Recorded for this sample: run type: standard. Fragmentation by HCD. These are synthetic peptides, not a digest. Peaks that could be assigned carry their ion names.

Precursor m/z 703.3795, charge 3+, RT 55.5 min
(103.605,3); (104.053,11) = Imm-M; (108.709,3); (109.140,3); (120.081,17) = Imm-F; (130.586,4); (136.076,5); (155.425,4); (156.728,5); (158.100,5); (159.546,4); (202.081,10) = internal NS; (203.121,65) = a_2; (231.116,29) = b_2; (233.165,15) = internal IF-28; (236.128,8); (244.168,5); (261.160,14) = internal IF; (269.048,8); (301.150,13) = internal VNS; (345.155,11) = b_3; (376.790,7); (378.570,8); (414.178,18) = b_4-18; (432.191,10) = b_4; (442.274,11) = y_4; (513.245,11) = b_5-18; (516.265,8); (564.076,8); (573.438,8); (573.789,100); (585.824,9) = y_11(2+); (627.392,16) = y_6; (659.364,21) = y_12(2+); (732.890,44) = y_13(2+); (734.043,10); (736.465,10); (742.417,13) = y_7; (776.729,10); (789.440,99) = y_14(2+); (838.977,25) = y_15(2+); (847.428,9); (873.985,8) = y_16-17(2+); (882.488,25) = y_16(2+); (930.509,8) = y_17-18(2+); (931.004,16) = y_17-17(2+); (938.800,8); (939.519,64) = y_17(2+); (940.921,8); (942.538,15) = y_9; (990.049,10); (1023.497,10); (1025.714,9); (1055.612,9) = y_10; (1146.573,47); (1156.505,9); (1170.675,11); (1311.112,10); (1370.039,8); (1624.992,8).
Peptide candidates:
#1 MVNSVIFFDITVDGKPLGR | very high, 99%
Modifications: none | Theoretical neutral mass: 2107.1136 Da | Precursor mass error: +1.5 ppm | Share of listed intensity explained: 62% | Backbone bonds with an ion: 12 of 18 | Neutral mass: 2107.117 Da | Stretches of unproven order: M1-V2, T11-V12, G14-K15, P16-R19